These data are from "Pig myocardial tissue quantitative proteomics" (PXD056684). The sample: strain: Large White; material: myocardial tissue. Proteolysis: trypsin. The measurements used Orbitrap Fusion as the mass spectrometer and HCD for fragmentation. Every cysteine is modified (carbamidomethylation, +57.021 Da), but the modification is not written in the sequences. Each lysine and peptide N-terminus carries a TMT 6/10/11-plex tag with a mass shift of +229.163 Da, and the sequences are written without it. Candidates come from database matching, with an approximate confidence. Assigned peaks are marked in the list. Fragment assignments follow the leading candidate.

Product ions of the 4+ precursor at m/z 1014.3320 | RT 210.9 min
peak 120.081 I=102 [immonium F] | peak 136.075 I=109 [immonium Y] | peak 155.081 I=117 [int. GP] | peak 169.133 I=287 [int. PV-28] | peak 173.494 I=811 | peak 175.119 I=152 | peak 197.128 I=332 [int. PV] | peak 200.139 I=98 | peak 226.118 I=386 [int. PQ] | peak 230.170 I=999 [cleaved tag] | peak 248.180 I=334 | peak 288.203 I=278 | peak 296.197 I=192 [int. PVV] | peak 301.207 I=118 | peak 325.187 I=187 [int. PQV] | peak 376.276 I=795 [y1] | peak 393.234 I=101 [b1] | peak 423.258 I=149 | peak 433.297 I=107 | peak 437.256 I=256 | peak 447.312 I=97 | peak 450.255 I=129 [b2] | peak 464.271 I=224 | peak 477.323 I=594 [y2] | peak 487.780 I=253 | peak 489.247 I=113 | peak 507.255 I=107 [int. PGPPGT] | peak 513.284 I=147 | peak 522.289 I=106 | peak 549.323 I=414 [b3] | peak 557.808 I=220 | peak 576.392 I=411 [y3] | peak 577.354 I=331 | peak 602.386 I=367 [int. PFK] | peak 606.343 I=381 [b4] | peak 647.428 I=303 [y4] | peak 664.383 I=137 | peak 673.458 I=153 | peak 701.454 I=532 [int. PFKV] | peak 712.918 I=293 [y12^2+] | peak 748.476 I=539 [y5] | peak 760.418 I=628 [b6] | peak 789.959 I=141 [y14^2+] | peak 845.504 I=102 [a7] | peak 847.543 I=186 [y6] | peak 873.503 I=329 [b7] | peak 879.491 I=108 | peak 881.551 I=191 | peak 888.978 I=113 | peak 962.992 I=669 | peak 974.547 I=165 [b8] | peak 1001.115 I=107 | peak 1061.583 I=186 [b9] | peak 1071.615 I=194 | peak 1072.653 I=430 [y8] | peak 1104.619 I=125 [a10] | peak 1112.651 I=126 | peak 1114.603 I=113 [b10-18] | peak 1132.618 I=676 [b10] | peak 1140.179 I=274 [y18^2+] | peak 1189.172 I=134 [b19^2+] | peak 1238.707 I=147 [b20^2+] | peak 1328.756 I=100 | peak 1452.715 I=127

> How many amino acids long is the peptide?
A total of 34 residues.

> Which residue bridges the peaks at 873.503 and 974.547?
A difference of 101.044 is observed; it matches threonine (T), residue mass 101.048.

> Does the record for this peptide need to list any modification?
Negative.

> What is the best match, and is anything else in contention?
YGVGPGITSAPVVANYPFKVPGPPGTPQVTAVTK 0.99

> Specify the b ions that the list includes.
b1, b2, b3, b4, b6, b7, b8, b9, b10, b19 and b20.

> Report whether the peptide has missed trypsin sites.
The count is 1, after K19.